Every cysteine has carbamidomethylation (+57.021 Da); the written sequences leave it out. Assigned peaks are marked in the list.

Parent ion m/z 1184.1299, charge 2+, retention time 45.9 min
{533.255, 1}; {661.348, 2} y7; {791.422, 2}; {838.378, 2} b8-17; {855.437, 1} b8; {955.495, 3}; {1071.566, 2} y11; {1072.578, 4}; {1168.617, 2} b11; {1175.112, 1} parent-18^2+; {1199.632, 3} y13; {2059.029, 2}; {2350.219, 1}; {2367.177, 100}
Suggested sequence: LLLDDNGNVTLGAPAIEGASVEAK (tentative, 60%)

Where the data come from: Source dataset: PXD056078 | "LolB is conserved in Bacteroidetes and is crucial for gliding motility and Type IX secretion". The specimen is from Flavobacterium johnsoniae. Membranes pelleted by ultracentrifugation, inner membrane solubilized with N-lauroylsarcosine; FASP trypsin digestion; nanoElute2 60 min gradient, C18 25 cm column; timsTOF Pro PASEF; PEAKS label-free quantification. Digested with trypsin. The data come from timsTOF Pro.